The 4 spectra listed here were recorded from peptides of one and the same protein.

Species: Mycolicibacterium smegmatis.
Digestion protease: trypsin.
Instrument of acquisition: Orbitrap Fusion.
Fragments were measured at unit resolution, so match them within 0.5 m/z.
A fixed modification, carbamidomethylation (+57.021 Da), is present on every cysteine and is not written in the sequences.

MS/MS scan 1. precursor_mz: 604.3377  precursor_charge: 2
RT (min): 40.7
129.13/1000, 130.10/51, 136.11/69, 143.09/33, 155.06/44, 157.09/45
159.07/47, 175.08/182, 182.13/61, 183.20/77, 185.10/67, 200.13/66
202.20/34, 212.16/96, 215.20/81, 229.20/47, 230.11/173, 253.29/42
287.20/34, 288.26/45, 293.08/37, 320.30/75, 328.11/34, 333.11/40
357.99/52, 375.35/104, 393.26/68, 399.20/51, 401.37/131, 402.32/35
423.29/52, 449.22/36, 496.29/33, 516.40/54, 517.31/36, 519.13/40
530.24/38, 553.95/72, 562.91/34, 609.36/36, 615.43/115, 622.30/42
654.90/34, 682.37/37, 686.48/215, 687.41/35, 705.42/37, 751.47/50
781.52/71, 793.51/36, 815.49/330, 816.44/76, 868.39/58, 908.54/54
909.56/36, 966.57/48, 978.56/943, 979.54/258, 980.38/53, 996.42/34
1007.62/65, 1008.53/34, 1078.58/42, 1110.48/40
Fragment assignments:
y1 +R 175.08
y2 +L 288.26
y3 +I 401.37
y4 +D 516.40
y5 +V 615.43
y6 +A 686.48
y7 +E 815.49
y8 +Y 978.56
y9^2 +K 553.95
b2 +TK 230.11
b3 +Y 393.26
y1-18 157.09
b2-18 212.16
b3-18 375.35
a2 202.20
Imm-Y 136.11
y3 isotope 402.32
y6 isotope 687.41
y7 isotope 816.44
y8 isotope 979.54
Putative peptide: TKYEAVDILR
Estimated confidence: high
Alternatives: none found

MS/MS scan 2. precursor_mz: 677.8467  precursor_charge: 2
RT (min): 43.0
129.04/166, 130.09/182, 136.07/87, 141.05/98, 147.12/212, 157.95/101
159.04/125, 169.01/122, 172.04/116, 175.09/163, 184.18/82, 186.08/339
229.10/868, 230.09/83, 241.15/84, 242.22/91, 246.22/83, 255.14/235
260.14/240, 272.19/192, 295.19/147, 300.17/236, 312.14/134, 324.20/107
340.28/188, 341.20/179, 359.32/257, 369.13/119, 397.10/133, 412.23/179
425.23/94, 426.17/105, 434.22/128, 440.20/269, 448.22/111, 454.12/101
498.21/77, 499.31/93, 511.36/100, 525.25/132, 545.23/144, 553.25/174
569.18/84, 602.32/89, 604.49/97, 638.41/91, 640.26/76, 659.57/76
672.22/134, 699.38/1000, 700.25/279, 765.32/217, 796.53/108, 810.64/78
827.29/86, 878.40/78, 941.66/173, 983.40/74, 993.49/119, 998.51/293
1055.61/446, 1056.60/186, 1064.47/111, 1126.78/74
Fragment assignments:
y1 +K 147.12
y2 +L 260.14
y3 +V 359.32
y4 +W 545.23
y5 +G 602.32
y6 +P 699.38
y9 +GGQ 941.66
y10 +G 998.51
y11 +G 1055.61
y12 +A 1126.78
b3 +GGN 229.10
b4 +A 300.17
y1-18 129.04
y1-17 130.09
y2-18 242.22
y7-17 810.64
b6-17 397.10
b7-17 454.12
a4 272.19
Imm-W 159.04
y6 isotope 700.25
y11 isotope 1056.60
Putative peptide: GGNAGGGGQPGWVLK
Estimated confidence: high
Alternatives: none found

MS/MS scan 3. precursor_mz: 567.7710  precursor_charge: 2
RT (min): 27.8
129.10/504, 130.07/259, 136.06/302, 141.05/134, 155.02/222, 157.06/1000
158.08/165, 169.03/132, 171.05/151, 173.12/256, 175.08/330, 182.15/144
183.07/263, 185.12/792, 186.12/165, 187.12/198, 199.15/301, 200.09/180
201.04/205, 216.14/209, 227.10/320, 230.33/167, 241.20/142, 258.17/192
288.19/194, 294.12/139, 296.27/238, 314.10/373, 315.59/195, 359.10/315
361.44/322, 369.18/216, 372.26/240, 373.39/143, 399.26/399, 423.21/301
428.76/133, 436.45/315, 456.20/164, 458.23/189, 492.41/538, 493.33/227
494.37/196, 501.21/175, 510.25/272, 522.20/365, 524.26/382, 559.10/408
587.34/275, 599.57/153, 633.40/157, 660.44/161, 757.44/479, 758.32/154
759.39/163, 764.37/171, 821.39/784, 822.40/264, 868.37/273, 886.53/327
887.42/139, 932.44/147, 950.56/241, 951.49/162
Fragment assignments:
y3 +M(+15.99)EK 423.21
y4 +V 522.20
y6 +LE 764.37
y7 +G 821.39
y8 +E 950.56
y9^2 +P 524.26
b2 +SP 185.12
b3 +E 314.10
y1-18 129.10
y2-18 258.17
y8-18 932.44
a2 157.06
a5 456.20
precursor-18^2 559.10
y7 isotope 822.40
y8 isotope 951.49
Putative peptide: SPEGLEVM(+15.99)EK
Estimated confidence: high
Alternatives: none found

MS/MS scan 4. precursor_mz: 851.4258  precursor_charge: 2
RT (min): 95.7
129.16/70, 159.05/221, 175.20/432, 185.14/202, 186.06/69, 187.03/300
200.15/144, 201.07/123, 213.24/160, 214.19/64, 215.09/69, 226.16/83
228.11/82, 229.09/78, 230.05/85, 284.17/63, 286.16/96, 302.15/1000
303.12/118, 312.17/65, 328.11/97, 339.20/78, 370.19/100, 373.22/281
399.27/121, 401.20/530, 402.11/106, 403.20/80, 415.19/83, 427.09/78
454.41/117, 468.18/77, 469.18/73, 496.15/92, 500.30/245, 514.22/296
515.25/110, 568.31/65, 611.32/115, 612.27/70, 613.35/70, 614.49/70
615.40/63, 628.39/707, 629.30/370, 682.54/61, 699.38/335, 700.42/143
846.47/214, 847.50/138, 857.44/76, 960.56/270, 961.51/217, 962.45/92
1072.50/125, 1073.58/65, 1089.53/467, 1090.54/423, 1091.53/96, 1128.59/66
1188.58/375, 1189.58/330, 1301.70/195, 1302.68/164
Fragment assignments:
y1 +R 175.20
y3 +LD 403.20
y6 +PGA 628.39
y7 +A 699.38
y8 +F 846.47
y9 +N 960.56
y10 +E 1089.53
y11 +V 1188.58
y12 +L 1301.70
b2 +DA 187.03
b3 +D 302.15
b4 +V 401.20
b5 +L 514.22
b6 +V 613.35
y6-17 611.32
y10-17 1072.50
b3-18 284.17
b5-18 496.15
a2 159.05
a4 373.22
b4 isotope 402.11
b5 isotope 515.25
y6 isotope 629.30
y7 isotope 700.42
y8 isotope 847.50
y10-17 isotope 1073.58
y11 isotope 1189.58
y12 isotope 1302.68
Putative peptide: DADVLVENFAPGALDR
Estimated confidence: high
Alternatives: none found

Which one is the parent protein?
Formyl-CoA:oxalate CoA-transferase (frc, I7G1A9).

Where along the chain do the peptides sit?
SPEGLEVMEK (101-110), DADVLVENFAPGALDR (114-129), GGNAGGGGQPGWVLK (267-281), TKYEAVDILR (345-354).

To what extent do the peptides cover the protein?
Residue count: 51 covered of 444 total (11%).